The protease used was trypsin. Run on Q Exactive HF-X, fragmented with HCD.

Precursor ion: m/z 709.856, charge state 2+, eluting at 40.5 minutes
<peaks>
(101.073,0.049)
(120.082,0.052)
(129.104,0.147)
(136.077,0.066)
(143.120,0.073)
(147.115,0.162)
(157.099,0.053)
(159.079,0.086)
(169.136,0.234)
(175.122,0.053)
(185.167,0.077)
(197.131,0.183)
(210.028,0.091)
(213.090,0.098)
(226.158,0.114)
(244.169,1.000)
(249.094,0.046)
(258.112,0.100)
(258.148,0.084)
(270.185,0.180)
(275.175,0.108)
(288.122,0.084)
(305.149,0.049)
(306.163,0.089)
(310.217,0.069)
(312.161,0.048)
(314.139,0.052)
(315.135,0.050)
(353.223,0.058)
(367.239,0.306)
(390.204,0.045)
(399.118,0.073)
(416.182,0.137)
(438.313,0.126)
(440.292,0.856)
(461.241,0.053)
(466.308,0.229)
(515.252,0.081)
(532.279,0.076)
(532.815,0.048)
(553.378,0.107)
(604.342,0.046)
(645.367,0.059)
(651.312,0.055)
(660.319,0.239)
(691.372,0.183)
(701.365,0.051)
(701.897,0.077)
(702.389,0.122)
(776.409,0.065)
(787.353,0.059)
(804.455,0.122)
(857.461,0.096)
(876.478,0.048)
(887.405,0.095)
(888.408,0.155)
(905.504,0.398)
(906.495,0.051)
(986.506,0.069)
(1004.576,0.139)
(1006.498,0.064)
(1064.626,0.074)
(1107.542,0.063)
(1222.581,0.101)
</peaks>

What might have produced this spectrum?
VPDTTEMLAADQK
Match probability: 99%

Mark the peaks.
147.115 is y1 +K, 275.175 is y2 +Q, 390.204 is y3 +D, 461.241 is y4 +A, 532.279 is y5 +A, 645.367 is y6 +L, 776.409 is y7 +M, 1006.498 is y9 +TE, 1107.542 is y10 +T, 1222.581 is y11 +D, 660.319 is y12^2+ +P, 197.131 is b2 +VP, 312.161 is b3 +D, 129.104 is y1-H2O, 258.148 is y2-NH3, 515.252 is y5-NH3, 651.312 is y12-H2O^2+, 169.136 is a2, 258.112 is int AAD, 314.139 is int PDT, 315.135 is int ADQ, 101.073 is imm. Q

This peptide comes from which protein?
MFS transporter (KII88_03300, A0AB35FYY6, Leuconostoc gelidum), residues 180 to 192 (other genes whose proteins hold it: 2).